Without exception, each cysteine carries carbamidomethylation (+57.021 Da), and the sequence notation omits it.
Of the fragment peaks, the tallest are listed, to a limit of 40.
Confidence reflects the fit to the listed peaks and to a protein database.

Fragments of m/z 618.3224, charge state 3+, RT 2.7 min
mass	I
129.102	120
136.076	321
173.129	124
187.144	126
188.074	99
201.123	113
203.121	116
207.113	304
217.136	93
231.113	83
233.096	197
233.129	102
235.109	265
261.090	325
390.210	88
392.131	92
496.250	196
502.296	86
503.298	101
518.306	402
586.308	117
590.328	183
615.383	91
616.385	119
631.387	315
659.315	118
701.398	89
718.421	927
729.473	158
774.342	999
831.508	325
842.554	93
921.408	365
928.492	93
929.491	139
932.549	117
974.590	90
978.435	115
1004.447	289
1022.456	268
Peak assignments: 518.306 = y4; 631.387 = y5 +L; 718.421 = y6 +S; 831.508 = y7 +L; 932.549 = y8 +T; 496.250 = b4; 659.315 = b5 +Y; 774.342 = b6 +D; 921.408 = b7 +F; 1022.456 = b8 +T; 129.102 = y1-H2O; 701.398 = y6-NH3; 1004.447 = b8-H2O; 173.129 = internal-LS-CO; 201.123 = internal-LS; 136.076 = imm. Y
Assignment: [Gln->pyro-Glu]-QRLDYDFTLSLTNRK (secure)
PTMs: cyclisation to pyroglutamate on the N-terminus | Calculated monoisotopic mass: 1851.9479 Da | Mass error: -1.4 ppm | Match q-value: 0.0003 | Measured neutral mass: 1851.945 Da | Residues the ladder does not order: Q1-D4, T12-K15

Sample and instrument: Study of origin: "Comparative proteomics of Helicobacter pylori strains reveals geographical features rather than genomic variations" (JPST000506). Recorded for this sample: organism: Helicobacter pylori. Proteolysis: trypsin.